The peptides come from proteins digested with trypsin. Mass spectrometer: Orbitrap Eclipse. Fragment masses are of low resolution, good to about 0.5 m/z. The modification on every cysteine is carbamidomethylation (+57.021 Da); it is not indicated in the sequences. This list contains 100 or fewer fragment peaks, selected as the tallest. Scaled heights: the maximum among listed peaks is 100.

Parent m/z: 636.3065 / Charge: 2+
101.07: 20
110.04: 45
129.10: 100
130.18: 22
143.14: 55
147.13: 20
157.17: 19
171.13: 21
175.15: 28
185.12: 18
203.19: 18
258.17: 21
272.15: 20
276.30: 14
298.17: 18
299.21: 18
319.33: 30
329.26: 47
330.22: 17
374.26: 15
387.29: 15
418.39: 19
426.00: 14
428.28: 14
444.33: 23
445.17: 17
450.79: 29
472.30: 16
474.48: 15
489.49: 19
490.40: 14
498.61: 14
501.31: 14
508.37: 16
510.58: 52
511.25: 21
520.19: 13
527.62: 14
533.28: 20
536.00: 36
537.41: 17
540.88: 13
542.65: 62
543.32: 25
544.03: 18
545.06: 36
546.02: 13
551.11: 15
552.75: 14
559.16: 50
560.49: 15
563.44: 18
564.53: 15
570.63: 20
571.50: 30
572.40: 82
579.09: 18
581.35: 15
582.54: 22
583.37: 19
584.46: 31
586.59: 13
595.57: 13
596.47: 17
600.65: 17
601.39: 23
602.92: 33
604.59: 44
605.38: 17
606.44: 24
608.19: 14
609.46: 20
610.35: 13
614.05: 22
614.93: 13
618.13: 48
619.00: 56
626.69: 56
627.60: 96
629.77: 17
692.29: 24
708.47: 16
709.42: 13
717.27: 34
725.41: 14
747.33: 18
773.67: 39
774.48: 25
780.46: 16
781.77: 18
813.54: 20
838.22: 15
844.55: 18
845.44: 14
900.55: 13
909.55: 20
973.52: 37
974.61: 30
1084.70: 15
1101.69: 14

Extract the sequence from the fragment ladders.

The uncharged mass of the precursor at m/z 636.3065 (2+) is 1270.598 Da.

y fragments, read from the C-terminus, starting with one water and one proton (19.018):
y1 147.13: +128.11 = K/Q
y3 319.33: +172.20 = possibly A + T, or D + G
y4 418.39: +99.06 = V
y5 489.49: +71.10 = A
y6 626.69: +137.20 = H
y7 773.67: +146.98 = a gap consistent with F, or M(+15.99)
y8 844.55: +70.88 = A
y9 973.52: +128.97 = E
y10 1101.69: +128.17 = K/Q
From: last y ion; to: whole peptide (MH+); difference: 169.92 = possibly A + V, or G + L/I

b ions read from the N-terminal end; the starting point is a proton (1.007):
b2 171.13: +170.12 = possibly A + V, or G + L/I
b4 428.28: +257.15 = possibly A + W, or C(+57.02) + P, or E + K/Q, or R + T

Together the steps give [170.12](K/Q)EA[146.98]HAV[172.20](K/Q), with each open stretch written as its mass.

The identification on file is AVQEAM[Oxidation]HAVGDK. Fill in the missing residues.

170.12: AV, 170.106 by calculation
146.98: M[Oxidation], 147.035 by calculation
172.20: GD, 172.048 by calculation
Total: 1270.598 Da calculated, 1270.598 Da from the precursor.

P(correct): 0.99
Annotated peaks: 110.04 immonium H, 143.14 a2, 147.13 y1, 171.13 b2, 319.33 y3, 418.39 y4, 428.28 b4, 489.49 y5, 626.69 y6, 627.60 precursor-18^2+, 773.67 y7, 774.48 y7 M+1, 844.55 y8, 973.52 y9, 1101.69 y10